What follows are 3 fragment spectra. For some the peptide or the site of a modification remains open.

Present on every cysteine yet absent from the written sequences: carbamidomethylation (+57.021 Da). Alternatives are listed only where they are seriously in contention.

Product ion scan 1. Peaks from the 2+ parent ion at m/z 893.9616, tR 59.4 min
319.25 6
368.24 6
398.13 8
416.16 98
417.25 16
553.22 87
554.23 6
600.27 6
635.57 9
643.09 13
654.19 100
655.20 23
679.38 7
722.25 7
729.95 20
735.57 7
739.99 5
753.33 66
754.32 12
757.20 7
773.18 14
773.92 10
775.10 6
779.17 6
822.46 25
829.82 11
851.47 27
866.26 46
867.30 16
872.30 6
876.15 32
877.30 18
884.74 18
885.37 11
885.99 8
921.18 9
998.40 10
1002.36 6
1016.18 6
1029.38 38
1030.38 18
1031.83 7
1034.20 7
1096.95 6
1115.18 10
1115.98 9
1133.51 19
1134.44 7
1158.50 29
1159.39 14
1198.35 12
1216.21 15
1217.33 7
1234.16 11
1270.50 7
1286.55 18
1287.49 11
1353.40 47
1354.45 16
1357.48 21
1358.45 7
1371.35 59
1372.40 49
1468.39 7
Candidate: GALSTAQEYLVTHPSGR
Reliability: 99%
Other candidates: none found
Annotation:
319.25 6 y3
368.24 6 none
398.13 8 y4-H2O
416.16 98 y4
417.25 16 y4 13C
553.22 87 y5
554.23 6 y5 13C
600.27 6 none
635.57 9 none
643.09 13 none
654.19 100 y6
655.20 23 y6 13C
679.38 7 y12^2+
722.25 7 none
729.95 20 y13^2+
735.57 7 none
739.99 5 none
753.33 66 y7
754.32 12 y7 13C
757.20 7 none
773.18 14 none
773.92 10 none
775.10 6 none
779.17 6 none
822.46 25 none
829.82 11 y15^2+
851.47 27 none
866.26 46 y8
867.30 16 y8 13C
872.30 6 none
876.15 32 none
877.30 18 none
884.74 18 precursor-H2O^2+
885.37 11 none
885.99 8 none
921.18 9 none
998.40 10 none
1002.36 6 none
1016.18 6 none
1029.38 38 y9
1030.38 18 y9 13C
1031.83 7 none
1034.20 7 none
1096.95 6 none
1115.18 10 none
1115.98 9 none
1133.51 19 b11
1134.44 7 b11 13C
1158.50 29 y10
1159.39 14 y10 13C
1198.35 12 none
1216.21 15 none
1217.33 7 none
1234.16 11 none
1270.50 7 none
1286.55 18 y11
1287.49 11 y11 13C
1353.40 47 none
1354.45 16 none
1357.48 21 y12
1358.45 7 y12 13C
1371.35 59 none
1372.40 49 none
1468.39 7 none

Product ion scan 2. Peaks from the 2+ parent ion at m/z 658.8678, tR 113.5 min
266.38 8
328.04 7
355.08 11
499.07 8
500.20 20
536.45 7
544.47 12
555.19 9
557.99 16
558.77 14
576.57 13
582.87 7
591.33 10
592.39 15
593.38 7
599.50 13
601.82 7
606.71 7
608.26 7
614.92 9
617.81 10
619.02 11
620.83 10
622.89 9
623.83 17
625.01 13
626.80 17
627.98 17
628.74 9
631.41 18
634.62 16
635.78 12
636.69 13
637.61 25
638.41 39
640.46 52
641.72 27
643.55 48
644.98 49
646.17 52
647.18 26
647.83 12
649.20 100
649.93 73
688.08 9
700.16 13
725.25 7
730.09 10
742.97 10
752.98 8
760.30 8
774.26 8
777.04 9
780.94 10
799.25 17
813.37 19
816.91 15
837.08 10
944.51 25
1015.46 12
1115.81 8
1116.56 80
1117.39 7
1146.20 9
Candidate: VTLVMVGLDNAGK
Reliability: 85%
Other candidates: none found
Annotation:
266.38 8 none
328.04 7 none
355.08 11 none
499.07 8 none
500.20 20 none
536.45 7 none
544.47 12 b5
555.19 9 none
557.99 16 none
558.77 14 none
576.57 13 none
582.87 7 none
591.33 10 none
592.39 15 none
593.38 7 none
599.50 13 none
601.82 7 none
606.71 7 none
608.26 7 none
614.92 9 none
617.81 10 none
619.02 11 none
620.83 10 none
622.89 9 none
623.83 17 none
625.01 13 none
626.80 17 none
627.98 17 none
628.74 9 none
631.41 18 none
634.62 16 none
635.78 12 none
636.69 13 none
637.61 25 none
638.41 39 none
640.46 52 none
641.72 27 none
643.55 48 b6
644.98 49 none
646.17 52 none
647.18 26 none
647.83 12 none
649.20 100 none
649.93 73 precursor-H2O^2+
688.08 9 none
700.16 13 none
725.25 7 none
730.09 10 none
742.97 10 none
752.98 8 none
760.30 8 none
774.26 8 none
777.04 9 none
780.94 10 none
799.25 17 none
813.37 19 b8
816.91 15 none
837.08 10 none
944.51 25 none
1015.46 12 none
1115.81 8 none
1116.56 80 y11
1117.39 7 y11 13C
1146.20 9 none

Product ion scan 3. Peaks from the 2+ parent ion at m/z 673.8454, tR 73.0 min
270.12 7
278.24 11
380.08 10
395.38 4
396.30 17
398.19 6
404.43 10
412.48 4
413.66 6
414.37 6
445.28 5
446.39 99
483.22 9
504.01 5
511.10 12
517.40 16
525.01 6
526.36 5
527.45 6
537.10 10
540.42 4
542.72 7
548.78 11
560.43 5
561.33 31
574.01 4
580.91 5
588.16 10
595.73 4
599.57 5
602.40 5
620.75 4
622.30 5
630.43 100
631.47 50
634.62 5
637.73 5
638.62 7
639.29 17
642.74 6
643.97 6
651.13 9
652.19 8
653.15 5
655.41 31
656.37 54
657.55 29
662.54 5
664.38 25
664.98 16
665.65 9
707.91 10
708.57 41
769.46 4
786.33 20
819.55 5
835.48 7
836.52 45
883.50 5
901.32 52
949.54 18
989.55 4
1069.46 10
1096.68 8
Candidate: no reliable match

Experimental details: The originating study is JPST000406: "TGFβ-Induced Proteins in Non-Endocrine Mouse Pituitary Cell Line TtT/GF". Sample source (organism): Mus musculus. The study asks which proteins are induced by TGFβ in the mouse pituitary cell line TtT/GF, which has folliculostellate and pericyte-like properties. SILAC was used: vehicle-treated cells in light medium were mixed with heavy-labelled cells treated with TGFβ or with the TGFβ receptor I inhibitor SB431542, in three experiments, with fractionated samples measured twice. Proteolysis was carried out with trypsin. Tandem mass spectra were obtained on LTQ Orbitrap. Fragment m/z values are accurate only to about 0.5.